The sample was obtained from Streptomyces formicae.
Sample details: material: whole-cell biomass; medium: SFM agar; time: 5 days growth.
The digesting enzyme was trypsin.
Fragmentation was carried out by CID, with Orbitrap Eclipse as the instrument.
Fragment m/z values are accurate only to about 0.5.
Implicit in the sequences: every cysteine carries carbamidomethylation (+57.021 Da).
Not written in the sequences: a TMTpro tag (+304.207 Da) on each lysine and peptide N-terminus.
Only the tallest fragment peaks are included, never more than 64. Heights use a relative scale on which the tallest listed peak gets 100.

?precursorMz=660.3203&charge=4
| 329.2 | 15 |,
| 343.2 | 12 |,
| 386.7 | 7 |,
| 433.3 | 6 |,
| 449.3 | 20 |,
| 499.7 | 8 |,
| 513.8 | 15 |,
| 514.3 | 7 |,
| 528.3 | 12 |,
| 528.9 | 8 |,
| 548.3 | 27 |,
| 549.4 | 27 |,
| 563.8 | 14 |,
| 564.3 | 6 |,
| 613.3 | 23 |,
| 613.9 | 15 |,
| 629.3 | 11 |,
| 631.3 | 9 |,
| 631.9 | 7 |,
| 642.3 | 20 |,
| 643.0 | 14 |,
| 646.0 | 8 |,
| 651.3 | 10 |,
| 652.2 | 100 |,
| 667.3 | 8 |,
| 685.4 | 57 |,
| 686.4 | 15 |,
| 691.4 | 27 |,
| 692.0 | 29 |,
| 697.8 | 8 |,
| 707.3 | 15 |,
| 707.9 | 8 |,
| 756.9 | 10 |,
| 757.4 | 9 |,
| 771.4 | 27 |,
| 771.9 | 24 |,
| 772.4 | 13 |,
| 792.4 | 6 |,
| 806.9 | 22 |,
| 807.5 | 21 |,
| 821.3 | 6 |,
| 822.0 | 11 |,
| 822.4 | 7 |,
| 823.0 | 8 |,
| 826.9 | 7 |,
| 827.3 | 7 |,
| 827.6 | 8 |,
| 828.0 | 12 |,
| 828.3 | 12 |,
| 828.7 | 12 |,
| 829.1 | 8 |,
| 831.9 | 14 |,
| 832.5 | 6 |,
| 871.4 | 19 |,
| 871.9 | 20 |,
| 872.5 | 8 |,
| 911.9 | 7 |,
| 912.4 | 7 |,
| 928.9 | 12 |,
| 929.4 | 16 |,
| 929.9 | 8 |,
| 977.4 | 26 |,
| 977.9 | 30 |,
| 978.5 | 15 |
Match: QDHPDEACGVVAGPEGTGRPER
Assignment confidence: confident
Elemental formula: C102[13C]7H173N33[15N]2O39S | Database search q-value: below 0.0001 | Precursor neutral mass: 2637.252 Da | Stretches of unproven order: G9-V10, P14-E15, G16-R22
Ions assigned:
m/z 343.2: b(3)++
m/z 386.7: y(7)++
m/z 433.3: b(1)
m/z 449.3: b(5)++
m/z 499.7: y(9)++
m/z 513.8: b(6)++
m/z 548.3: b(2)
m/z 549.4: b(7)++
m/z 563.8: y(11)++
m/z 613.3: y(12)++
m/z 629.3: b(8)++
m/z 652.2: y(19)+++
m/z 667.3: b(3)-H2O
m/z 685.4: b(3)
m/z 686.4: b(3) isotope
m/z 691.4: y(14)++
m/z 707.3: b(10)++
m/z 756.9: b(11)++
m/z 771.4: y(15)++
m/z 792.4: b(12)++
m/z 806.9: y(16)++
m/z 871.4: y(17)++
m/z 928.9: y(18)++
m/z 977.4: y(19)++